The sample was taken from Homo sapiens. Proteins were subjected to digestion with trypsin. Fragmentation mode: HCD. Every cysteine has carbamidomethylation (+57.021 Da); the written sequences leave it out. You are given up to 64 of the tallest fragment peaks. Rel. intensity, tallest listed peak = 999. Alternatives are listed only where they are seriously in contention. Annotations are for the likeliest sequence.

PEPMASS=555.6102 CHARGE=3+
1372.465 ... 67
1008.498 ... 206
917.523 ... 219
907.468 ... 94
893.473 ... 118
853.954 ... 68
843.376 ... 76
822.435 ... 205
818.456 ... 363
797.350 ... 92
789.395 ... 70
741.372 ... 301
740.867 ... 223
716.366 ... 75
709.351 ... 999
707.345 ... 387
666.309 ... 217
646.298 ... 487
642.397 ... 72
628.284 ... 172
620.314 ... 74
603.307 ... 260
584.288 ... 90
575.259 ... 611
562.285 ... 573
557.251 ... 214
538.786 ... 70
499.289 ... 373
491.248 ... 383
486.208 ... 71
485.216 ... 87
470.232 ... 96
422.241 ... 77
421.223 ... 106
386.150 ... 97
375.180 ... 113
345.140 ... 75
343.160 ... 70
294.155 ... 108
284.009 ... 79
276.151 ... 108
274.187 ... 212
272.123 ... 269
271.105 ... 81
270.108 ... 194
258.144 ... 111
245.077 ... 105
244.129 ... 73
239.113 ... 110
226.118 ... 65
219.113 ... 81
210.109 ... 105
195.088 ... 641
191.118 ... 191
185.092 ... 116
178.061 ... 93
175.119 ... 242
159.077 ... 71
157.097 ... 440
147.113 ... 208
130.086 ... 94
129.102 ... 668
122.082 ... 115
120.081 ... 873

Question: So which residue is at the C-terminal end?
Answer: K = lysine.

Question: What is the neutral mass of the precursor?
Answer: A neutral mass of 1663.809 Da follows from (m/z − 1.00728) × 3.

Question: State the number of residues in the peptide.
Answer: Residues: 16.

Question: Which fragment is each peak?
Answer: Imm-F (120.081), y1-H2O+ (129.102), y1-NH3+ (130.086), y1+ (147.113), a2+ (157.097), b2+ (185.092), y2-H2O+ (258.144), internal PGD (270.108), internal SQE (345.140), y4+ (491.248), y5+ (562.285), y6+ (709.351), y14++ (740.867), y14++ isotope (741.372), y15++ (789.395), y7+ (822.435), b9+ (843.376), y8+ (893.473), y9+ (1008.498)

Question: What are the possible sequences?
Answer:
- SPGDTAKDALFASQEK, probability 0.99

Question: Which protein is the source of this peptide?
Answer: Peroxisomal biogenesis factor 19 (PEX19, P40855), residues 54 to 69.

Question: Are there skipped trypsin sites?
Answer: Cleavage was missed after K7, for a total of 1.